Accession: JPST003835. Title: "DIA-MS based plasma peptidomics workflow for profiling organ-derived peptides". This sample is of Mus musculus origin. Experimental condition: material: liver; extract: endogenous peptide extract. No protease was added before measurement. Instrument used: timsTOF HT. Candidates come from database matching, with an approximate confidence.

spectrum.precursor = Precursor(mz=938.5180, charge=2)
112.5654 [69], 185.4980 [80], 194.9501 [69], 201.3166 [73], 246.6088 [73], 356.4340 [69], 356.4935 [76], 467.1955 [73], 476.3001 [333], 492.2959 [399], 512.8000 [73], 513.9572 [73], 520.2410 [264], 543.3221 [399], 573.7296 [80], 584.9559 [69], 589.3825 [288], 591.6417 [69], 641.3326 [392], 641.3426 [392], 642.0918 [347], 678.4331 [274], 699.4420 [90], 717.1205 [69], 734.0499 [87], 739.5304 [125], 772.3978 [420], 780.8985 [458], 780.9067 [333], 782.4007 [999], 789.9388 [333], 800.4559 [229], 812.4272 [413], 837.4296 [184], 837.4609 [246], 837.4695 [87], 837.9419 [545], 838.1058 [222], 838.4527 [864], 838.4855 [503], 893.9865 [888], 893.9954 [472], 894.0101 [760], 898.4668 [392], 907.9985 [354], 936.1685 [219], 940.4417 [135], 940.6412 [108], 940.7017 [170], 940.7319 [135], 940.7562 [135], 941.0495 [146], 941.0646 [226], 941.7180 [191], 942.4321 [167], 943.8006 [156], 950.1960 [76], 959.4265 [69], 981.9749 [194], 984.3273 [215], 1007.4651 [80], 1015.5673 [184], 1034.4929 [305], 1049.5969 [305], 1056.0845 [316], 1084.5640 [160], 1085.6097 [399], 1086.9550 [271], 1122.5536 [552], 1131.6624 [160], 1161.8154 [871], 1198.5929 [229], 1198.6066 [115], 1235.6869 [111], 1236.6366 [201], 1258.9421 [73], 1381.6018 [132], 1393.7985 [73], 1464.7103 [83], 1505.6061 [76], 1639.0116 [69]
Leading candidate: GIQRADSVAWNPHKLLA
Assignment confidence: almost certain, 99%
Cleavages seen: 8 of 16 | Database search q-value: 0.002 | Source protein: Cysteine sulfinic acid decarboxylase (Csad, Q9DBE0) | Location: 292-308 | Measured neutral mass: 1875.021 Da
Fragment assignments:
b6: 641.33
y6: 678.43
b14-17^2+: 772.40
b14^2+: 780.91
b15^2+: 837.46
b16^2+: 893.99
b9: 898.47
y9: 1049.60
b10: 1084.56
b11: 1198.59
y11: 1235.69